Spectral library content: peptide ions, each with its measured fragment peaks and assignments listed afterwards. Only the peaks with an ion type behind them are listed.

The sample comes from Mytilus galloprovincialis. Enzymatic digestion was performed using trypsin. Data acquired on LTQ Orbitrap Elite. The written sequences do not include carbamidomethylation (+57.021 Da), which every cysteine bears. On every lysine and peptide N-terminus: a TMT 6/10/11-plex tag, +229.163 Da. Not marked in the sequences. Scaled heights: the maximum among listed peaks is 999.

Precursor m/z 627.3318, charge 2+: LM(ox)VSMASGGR
	104.052:96 imm(M)
	112.086:73 imm(R-NH3)
	158.092:187 y1-NH3
	175.119:229 y1
	215.114:89 y2-NH3
	230.170:999 whole tag
	232.141:32 y2
	272.136:44 y3-NH3
	289.162:78 y3
	315.259:601 a1
	343.254:247 b1
	359.167:121 y4-NH3
	376.194:94 y4
	426.290:155 b2-CH4SO
	447.230:125 y5
	490.290:48 b2
	525.360:96 b3-CH4SO
	578.273:62 y6
	612.392:257 b4-CH4SO
	665.303:205 y7
	676.387:80 b4
	743.432:192 b5-CH4SO
	764.367:282 y8
	814.469:134 b6-CH4SO
	847.409:541 y9-CH4SO
Probability correct: 99%

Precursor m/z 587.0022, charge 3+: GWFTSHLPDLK
	110.071:999 imm(H)
	120.080:92 imm(F)
	159.091:41 imm(W)
	185.092:29 internal PD-CO
	211.145:12 internal LP
	213.087:44 internal PD
	223.155:24 internal HL-CO
	230.170:378 whole tag
	251.150:14 internal HL
	287.191:56 b1
	376.275:215 y1
	473.270:175 b2
	489.359:273 y2
	592.342:109 a3
	604.386:156 y3
	620.338:219 b3
	693.392:54 a4
	701.438:376 y4
	703.376:80 b4-H2O
	721.386:314 b4
	780.422:181 a5
	790.407:231 b5-H2O
	808.418:397 b5
	814.519:29 y5
Probability correct: 99%

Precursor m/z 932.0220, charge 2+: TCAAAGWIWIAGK
	159.092:344 imm(W)
	230.170:999 whole tag
	303.223:110 a1
	315.145:34 internal AGW
	331.218:137 b1
	376.276:127 y1
	433.297:174 y2
	463.254:112 a2
	491.248:211 b2
	504.334:304 y3
	534.290:139 a3
	562.284:184 b3
	605.327:93 a4
	617.417:170 y4
	633.322:269 b4
	704.360:301 b5
	761.380:649 b6
	803.496:203 y5
	916.577:89 y6
	919.463:279 a7
	947.459:386 b7
	1060.541:247 b8
Probability correct: 99%

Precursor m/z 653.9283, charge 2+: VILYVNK
	136.076:65 imm(Y)
	230.170:999 whole tag
	301.244:359 a1
	329.239:500 b1
	358.265:10 y1-H2O
	376.276:134 y1
	390.238:18 internal ILY
	414.328:63 a2
	442.323:333 b2
	473.292:22 y2-NH3
	490.319:163 y2
	527.411:30 a3
	555.406:298 b3
	589.387:136 y3
	690.475:51 a4
	718.470:165 b4
	752.450:164 y4
	817.540:56 b5
	865.534:115 y5
	978.619:72 y6
	1306.852:67 precursor
Probability correct: 99%

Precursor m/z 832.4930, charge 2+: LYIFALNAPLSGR
	120.081:132 imm(F)
	136.075:71 imm(Y)
	158.092:41 y1-NH3
	175.119:86 y1
	230.170:999 whole tag
	298.175:26 internal PLS
	302.145:81 y3-NH3
	315.259:193 a1
	332.196:57 internal IFA
	343.254:265 b1
	424.221:33 internal YIF
	478.321:101 a2
	495.258:56 internal YIFA
	506.317:248 b2
	512.280:83 y5-NH3
	529.308:113 y5
	591.404:36 a3
	600.344:53 y6
	619.402:102 b3
	766.466:90 b4
	827.465:41 y8
	837.500:118 b5
	898.500:43 y9
	950.587:67 b6
	1045.568:109 y10
	1321.710:97 y12
Probability correct: 99%